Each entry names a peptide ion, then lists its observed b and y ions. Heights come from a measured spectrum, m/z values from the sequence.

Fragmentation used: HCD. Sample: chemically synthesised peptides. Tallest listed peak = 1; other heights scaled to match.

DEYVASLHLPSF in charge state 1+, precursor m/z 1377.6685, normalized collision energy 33
(166.086,0.010) [y1]|(245.077,0.091) [b2]|(253.118,0.024) [y2]|(350.171,0.214) [y3]
(408.140,0.360) [b3]|(463.255,0.057) [y4]|(507.209,0.275) [b4]|(578.246,0.229) [b5]
(600.314,0.137) [y5]|(665.278,0.271) [b6]|(713.398,0.014) [y6]|(778.362,0.140) [b7]
(871.467,0.022) [y8]|(915.421,1.000) [b8]|(1028.505,0.434) [b9]|(1125.557,0.012) [b10]

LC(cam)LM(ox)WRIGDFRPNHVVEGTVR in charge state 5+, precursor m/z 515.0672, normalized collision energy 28
(175.119,0.095) [y1]|(274.122,0.351) [b2]|(432.257,0.222) [y4]|(470.925,1.000) [y12(3+)]
(495.257,0.078) [b7(2+)]|(505.773,0.139) [y9(2+)]|(509.267,0.298) [y13(3+)]|(561.299,0.717) [y5]
(565.969,0.182) [y15(3+)]|(581.281,0.256) [b9(2+)]|(604.964,0.226) [b14(3+)]|(660.367,0.802) [y6]
(729.041,0.141) [y18(3+)]|(759.436,0.104) [y7]|(838.413,0.170) [b13(2+)]|(906.943,0.109) [b14(2+)]

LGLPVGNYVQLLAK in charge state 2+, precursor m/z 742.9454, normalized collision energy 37
(147.113,0.345) [y1]|(171.113,0.349) [b2]|(218.150,0.445) [y2]|(284.197,0.236) [b3]
(331.234,0.226) [y3]|(381.250,0.084) [b4]|(444.318,0.262) [y4]|(572.377,0.257) [y5]
(601.351,0.390) [y11(2+)]|(671.445,0.267) [y6]|(834.508,0.193) [y7]|(948.551,0.169) [y8]
(1005.573,1.000) [y9]|(1104.641,0.394) [y10]|(1201.694,0.386) [y11]

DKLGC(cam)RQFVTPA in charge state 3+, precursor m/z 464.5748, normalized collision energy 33
(187.108,1.000) [y2]|(244.129,0.067) [b2]|(288.155,0.037) [y3]|(357.213,0.044) [b3]
(414.235,0.011) [b4]|(429.716,0.036) [b7(2+)]|(503.250,0.091) [b8(2+)]|(518.256,0.016) [y9(2+)]
(552.785,0.072) [b9(2+)]|(603.308,0.038) [b10(2+)]|(730.366,0.010) [b6]|(858.425,0.006) [b7]
(1005.493,0.016) [b8]|(1104.562,0.006) [b9]

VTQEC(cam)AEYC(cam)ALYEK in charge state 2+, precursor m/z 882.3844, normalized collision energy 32
(147.113,0.310) [y1]|(201.123,0.235) [b2]|(276.155,0.358) [y2]|(329.182,0.125) [b3]
(439.219,1.000) [y3]|(458.225,0.200) [b4]|(552.303,0.518) [y4]|(623.340,0.456) [y5]
(653.776,0.036) [y10(2+)]|(689.292,0.033) [b6]|(782.326,0.035) [y12(2+)]|(783.371,0.631) [y6]
(818.335,0.037) [b7]|(946.434,0.771) [y7]|(981.398,0.013) [b8]|(1075.476,0.574) [y8]
(1146.514,0.635) [y9]|(1212.466,0.007) [b10]|(1306.544,0.687) [y10]|(1435.587,0.485) [y11]
(1563.645,0.079) [y12]|(1664.693,0.009) [y13]

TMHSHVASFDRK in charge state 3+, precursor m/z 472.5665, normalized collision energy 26
(147.113,0.188) [y1]|(297.626,0.105) [b5(2+)]|(303.214,0.072) [y2]|(347.160,0.197) [b6(2+)]
(362.193,0.086) [y6(2+)]|(370.154,0.089) [b3]|(382.679,0.264) [b7(2+)]|(426.195,0.114) [b8(2+)]
(523.773,0.189) [y9(2+)]|(557.243,0.307) [b10(2+)]|(592.302,1.000) [y10(2+)]|(594.245,0.236) [b5]
(635.293,0.192) [b11(2+)]|(652.341,0.399) [y5]|(723.378,0.329) [y6]

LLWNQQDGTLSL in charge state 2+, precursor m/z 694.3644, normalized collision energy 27
(132.102,0.205) [y1]|(219.134,1.000) [y2]|(227.175,0.127) [b2]|(332.218,0.096) [y3]
(413.255,0.072) [b3]|(527.298,0.097) [b4]|(655.356,0.075) [b5]|(733.373,0.052) [y7]
(783.415,0.049) [b6]|(898.442,0.072) [b7]|(955.463,0.050) [b8]|(975.474,0.036) [y9]
(1056.511,0.273) [b9]|(1169.595,0.128) [b10]

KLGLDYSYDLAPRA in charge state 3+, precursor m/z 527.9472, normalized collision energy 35
(172.108,0.065) [y3(2+)]|(207.627,0.032) [y4(2+)]|(242.186,0.045) [b2]|(246.156,0.031) [y2]
(264.169,0.023) [y5(2+)]|(299.208,0.020) [b3]|(321.682,0.005) [y6(2+)]|(343.209,1.000) [y3]
(345.695,0.003) [b6(2+)]|(389.211,0.024) [b7(2+)]|(403.214,0.009) [y7(2+)]|(412.292,0.068) [b4]
(414.246,0.941) [y4]|(527.330,0.977) [y5]|(642.357,0.520) [y6]|(690.382,0.133) [b6]
(777.414,0.218) [b7]|(805.420,0.098) [y7]|(892.452,0.022) [y8]|(940.477,0.032) [b8]
(1055.504,0.156) [b9]|(1055.516,0.156) [y9]|(1168.589,0.011) [b10]

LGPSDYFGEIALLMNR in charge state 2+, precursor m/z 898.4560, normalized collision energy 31
(171.113,0.012) [b2]|(175.119,0.069) [y1]|(268.166,0.014) [b3]|(289.162,0.097) [y2]
(355.198,0.008) [b4]|(420.202,0.217) [y3]|(470.225,0.103) [b5]|(533.286,0.258) [y4]
(633.288,0.040) [b6]|(646.370,0.188) [y5]|(717.408,0.412) [y6]|(780.356,0.039) [b7]
(813.403,0.114) [y14(2+)]|(830.492,0.325) [y7]|(841.914,0.042) [y15(2+)]|(959.534,0.131) [y8]
(966.420,0.054) [b9]|(1016.556,1.000) [y9]|(1079.504,0.008) [b10]|(1150.542,0.012) [b11]
(1163.624,0.682) [y10]|(1326.688,0.266) [y11]|(1441.714,0.151) [y12]|(1528.746,0.073) [y13]
(1625.799,0.010) [y14]

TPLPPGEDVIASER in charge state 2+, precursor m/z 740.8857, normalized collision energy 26
(175.119,0.015) [y1]|(199.108,0.068) [b2]|(312.192,0.114) [b3]|(391.194,0.005) [y3]
(409.245,0.045) [b4]|(462.231,0.007) [y4]|(506.297,0.004) [b5]|(536.767,0.047) [y10(2+)]
(575.315,0.009) [y5]|(585.293,1.000) [y11(2+)]|(641.836,0.062) [y12(2+)]|(674.383,0.022) [y6]
(690.362,0.012) [y13(2+)]|(692.361,0.005) [b7]|(789.410,0.010) [y7]|(807.388,0.004) [b8]
(906.457,0.002) [b9]|(918.453,0.006) [y8]|(975.474,0.022) [y9]|(1019.541,0.003) [b10]
(1072.527,0.145) [y10]|(1169.580,0.234) [y11]|(1282.664,0.027) [y12]

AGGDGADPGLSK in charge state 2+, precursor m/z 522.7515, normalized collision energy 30
(129.066,0.251) [b2]|(147.113,0.062) [y1]|(186.087,0.174) [b3]|(234.145,0.203) [y2]
(301.114,0.222) [b4]|(347.229,0.033) [y3]|(358.136,0.085) [b5]|(372.698,0.018) [y8(2+)]
(429.173,0.054) [b6]|(430.211,0.065) [y9(2+)]|(458.722,0.076) [y10(2+)]|(487.233,0.090) [y11(2+)]
(501.303,1.000) [y5]|(544.200,0.080) [b7]|(616.330,0.336) [y6]|(687.367,0.145) [y7]
(744.389,0.406) [y8]|(811.358,0.040) [b10]|(859.416,0.155) [y9]|(916.437,0.186) [y10]
(973.458,0.104) [y11]

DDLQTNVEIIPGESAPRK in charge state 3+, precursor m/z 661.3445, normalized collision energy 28
(147.113,0.050) [y1]|(231.061,0.139) [b2]|(344.145,0.108) [b3]|(344.193,0.019) [y6(2+)]
(400.267,0.035) [y3]|(421.230,0.587) [y8(2+)]|(471.304,0.023) [y4]|(472.204,0.029) [b4]
(477.772,0.055) [y9(2+)]|(534.314,0.022) [y10(2+)]|(558.336,0.043) [y5]|(573.251,0.027) [b5]
(598.835,0.086) [y11(2+)]|(648.370,0.068) [y12(2+)]|(687.378,0.095) [y6]|(705.391,0.074) [y13(2+)]
(744.400,0.100) [y7]|(755.915,0.316) [y14(2+)]|(786.363,0.035) [b7]|(819.944,0.175) [y15(2+)]
(841.453,1.000) [y8]|(876.486,0.027) [y16(2+)]|(915.405,0.041) [b8]|(954.537,0.141) [y9]
(1028.490,0.050) [b9]|(1067.621,0.064) [y10]|(1196.663,0.056) [y11]

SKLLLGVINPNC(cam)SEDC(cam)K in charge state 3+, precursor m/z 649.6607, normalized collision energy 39
(147.113,0.675) [y1]|(216.134,0.407) [b2]|(307.143,1.000) [y2]|(329.218,0.186) [b3]
(422.170,0.333) [y3]|(442.302,0.243) [b4]|(505.189,0.287) [y8(2+)]|(551.213,0.199) [y4]
(555.386,0.092) [b5]|(612.408,0.240) [b6]|(638.245,0.308) [y5]|(711.476,0.549) [b7]
(798.276,0.388) [y6]|(824.560,0.132) [b8]|(912.319,0.344) [y7]|(1009.371,0.620) [y8]
(1123.414,0.108) [y9]

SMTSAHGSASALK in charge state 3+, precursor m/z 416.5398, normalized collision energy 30
(147.113,0.520) [y1]|(219.080,0.157) [b2]|(260.197,0.188) [y2]|(385.711,0.640) [y8(2+)]
(418.266,0.044) [y4]|(421.230,0.346) [y9(2+)]|(464.746,0.295) [y10(2+)]|(515.270,1.000) [y11(2+)]
(576.335,0.102) [y6]|(633.357,0.643) [y7]|(841.453,0.047) [y9]